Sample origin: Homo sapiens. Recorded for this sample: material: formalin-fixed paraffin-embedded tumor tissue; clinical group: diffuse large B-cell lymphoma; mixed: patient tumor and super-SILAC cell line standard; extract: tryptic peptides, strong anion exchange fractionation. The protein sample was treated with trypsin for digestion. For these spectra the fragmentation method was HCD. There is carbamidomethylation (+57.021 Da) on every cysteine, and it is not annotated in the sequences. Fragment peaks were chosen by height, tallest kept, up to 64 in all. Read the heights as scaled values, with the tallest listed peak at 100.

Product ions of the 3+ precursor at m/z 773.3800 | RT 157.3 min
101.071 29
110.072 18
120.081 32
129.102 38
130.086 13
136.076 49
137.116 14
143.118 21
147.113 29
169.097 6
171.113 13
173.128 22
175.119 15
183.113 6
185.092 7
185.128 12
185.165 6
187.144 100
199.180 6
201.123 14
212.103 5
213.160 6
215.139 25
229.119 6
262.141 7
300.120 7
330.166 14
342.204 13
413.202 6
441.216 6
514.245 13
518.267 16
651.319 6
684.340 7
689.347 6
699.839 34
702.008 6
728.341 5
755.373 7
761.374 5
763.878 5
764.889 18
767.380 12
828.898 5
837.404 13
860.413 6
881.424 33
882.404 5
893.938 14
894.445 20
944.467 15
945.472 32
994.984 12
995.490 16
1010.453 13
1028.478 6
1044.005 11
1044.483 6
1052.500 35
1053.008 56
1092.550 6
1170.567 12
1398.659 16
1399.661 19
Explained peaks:
* 101.071 = imm Q
* 110.072 = imm H
* 120.081 = imm F
* 136.076 = imm Y
* 175.119 = y(1)
* 187.144 = a(2)
* 201.123 = internal-LD-CO
* 215.139 = b(2)
* 229.119 = internal-LD
* 330.166 = b(3)
* 413.202 = b(4)-H2O
* 441.216 = y(8)^2+
* 514.245 = b(5)-H2O
* 518.267 = y(5)
* 651.319 = y(11)^2+
* 699.839 = y(12)^2+
* 702.008 = y(18)^3+
* 767.380 = precursor-H2O^3+
* 828.898 = y(14)-NH3^2+
* 837.404 = y(14)^2+
* 881.424 = y(8)
* 893.938 = y(15)^2+
* 894.445 = y(15)^2+ iso1
* 944.467 = b(16)^2+
* 994.984 = y(17)^2+
* 995.490 = y(17)^2+ iso1
* 1010.453 = y(9)
* 1044.005 = y(18)-NH3^2+
* 1052.500 = y(18)^2+
* 1053.008 = y(18)^2+ iso1
* 1398.659 = y(12)
* 1399.661 = y(12) iso1
Suggested sequence: TLDTTLQFPYKEPEHSAGQR (confidence 90%)
Modified residues: none
Elemental formula: C102H156N28O34
Calculated mass: 2317.1339 Da
From protein: Guanine nucleotide exchange factor VAV3 (VAV3, Q9UKW4)
Location: 757-776